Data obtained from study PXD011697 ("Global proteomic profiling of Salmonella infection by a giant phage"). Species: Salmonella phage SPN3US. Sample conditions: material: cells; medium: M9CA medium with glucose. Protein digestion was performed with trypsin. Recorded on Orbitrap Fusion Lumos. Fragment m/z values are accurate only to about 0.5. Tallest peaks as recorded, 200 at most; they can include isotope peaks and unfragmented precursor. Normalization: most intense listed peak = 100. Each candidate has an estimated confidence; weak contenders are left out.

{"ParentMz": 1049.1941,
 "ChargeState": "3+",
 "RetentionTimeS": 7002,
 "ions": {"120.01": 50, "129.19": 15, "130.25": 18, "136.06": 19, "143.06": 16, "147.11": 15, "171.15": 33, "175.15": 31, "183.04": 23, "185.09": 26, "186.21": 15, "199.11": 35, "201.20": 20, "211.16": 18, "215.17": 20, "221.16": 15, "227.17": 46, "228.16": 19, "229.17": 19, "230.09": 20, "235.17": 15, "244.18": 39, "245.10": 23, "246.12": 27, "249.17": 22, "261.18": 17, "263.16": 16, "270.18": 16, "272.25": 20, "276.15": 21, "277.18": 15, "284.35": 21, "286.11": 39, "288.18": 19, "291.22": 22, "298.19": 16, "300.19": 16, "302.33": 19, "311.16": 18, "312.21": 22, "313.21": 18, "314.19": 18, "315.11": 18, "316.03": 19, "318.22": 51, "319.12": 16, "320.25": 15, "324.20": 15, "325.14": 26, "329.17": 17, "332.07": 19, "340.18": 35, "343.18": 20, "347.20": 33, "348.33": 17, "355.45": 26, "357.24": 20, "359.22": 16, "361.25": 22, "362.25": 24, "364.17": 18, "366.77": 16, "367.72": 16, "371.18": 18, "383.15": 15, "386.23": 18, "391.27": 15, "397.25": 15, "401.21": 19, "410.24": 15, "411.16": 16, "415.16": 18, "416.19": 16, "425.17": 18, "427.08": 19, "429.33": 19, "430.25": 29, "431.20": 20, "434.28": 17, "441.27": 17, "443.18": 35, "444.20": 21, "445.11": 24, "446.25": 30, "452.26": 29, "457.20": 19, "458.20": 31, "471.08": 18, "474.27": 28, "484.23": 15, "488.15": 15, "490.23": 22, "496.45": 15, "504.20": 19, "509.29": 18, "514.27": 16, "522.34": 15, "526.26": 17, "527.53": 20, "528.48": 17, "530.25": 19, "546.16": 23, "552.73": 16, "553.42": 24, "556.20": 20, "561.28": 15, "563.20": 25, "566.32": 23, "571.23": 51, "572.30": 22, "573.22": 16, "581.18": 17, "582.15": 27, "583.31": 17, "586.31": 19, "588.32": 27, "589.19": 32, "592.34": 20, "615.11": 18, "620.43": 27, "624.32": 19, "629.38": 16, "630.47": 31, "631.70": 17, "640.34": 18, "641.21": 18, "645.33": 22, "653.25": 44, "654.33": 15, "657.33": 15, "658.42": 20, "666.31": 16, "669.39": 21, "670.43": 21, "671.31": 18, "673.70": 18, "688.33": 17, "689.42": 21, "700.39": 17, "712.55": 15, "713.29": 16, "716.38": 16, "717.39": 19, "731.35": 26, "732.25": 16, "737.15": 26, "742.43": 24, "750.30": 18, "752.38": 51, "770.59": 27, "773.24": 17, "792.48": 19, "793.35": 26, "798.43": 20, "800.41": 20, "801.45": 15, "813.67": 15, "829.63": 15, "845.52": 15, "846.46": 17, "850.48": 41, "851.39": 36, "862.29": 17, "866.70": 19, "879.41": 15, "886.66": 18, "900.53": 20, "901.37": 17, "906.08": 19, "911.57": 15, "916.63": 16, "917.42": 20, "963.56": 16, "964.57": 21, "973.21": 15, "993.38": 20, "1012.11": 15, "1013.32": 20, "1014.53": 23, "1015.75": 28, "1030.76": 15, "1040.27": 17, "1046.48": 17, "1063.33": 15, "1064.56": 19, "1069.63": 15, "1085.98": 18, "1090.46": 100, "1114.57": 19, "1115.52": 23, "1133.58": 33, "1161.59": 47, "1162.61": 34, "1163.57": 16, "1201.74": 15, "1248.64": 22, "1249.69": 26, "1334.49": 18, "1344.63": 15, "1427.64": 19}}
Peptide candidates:
  ALLC(+57.02)QALM(+15.99)SEPELLILDEPFDGLDVTAR - 0.90
Mods: carbamidomethylation on C4 and oxidation on M8 | Chemical formula: C138H225N33O46S2 | Calculated monoisotopic mass: 3144.5723 Da | Measured neutral mass: 3144.560 Da | Stretches of unproven order: A1-L2, L7-M8, S9-E10, P11-L14, I15-E18, P19-F20, G22-L23
Matched peaks: 120.01 = immonium F; 175.15 = y1; 185.09 = b2; 246.12 = y2; 270.18 = a3; 298.19 = b3; 347.20 = y3; 446.25 = y4; 458.20 = b4; 561.28 = y5; 586.31 = b5; 640.34 = b6-NH3; 657.33 = b6; 731.35 = y7; 732.25 = y7 iso1; 752.38 = b7-H2O; 793.35 = b14++; 846.46 = y8; 917.42 = b8; 1090.46 = y10; 1115.52 = b10-H2O or y20++; 1133.58 = b10; 1344.63 = y24++